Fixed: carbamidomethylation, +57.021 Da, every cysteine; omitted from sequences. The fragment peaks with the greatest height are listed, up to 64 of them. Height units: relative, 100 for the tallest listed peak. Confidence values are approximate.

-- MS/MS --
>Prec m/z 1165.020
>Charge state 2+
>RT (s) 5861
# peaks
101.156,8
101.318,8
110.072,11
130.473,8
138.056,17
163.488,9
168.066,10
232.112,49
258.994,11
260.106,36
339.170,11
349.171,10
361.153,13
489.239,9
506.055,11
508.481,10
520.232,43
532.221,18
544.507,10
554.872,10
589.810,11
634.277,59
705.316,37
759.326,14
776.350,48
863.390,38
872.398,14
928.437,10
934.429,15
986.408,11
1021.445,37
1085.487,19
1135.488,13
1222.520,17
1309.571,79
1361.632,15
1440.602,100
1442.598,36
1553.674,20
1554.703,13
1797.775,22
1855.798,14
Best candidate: CVTNGPFIMSSNSASAANGNDSK [0.99]
Modified residues: only the fixed ones; Chemical formula: C93H149N29O37S2; Calculated mass: 2328.0111 Da; Explained intensity: 71%; Backbone bonds with an ion: 16 of 22; From protein: Polypyrimidine tract-binding protein 1 (PTBP1, P26599); Protein positions: 23-45; Taxon: Homo sapiens; Neutral mass: 2328.025 Da; Order taken from the database: C1-V2, N4-G5, P6-F7, G19-N20, D21-K23
Ions assigned: 232.112 a(2), 260.106 b(2), 349.171 y(3), 361.153 b(3), 520.232 y(5), 532.221 b(5), 634.277 y(6), 705.316 y(7), 759.326 b(7)-NH3, 776.350 b(7), 863.390 y(9), 872.398 b(8)-NH3, 934.429 y(10), 1021.445 y(11), 1135.488 y(12), 1222.520 y(13), 1309.571 y(14), 1440.602 y(15), 1553.674 b(15), 1797.775 y(18)

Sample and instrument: Taxonomy: Homo sapiens. Experimental condition: material: cultured cells; method: SILAC triplex (light, medium, heavy), Q Exactive HCD DDA; mixed cell types: embryonic stem cells, embryonic stem cell-derived MSC, bone marrow-derived MSC; extract: chromatin-bound protein fraction; fraction: 4. Fragmentation: HCD.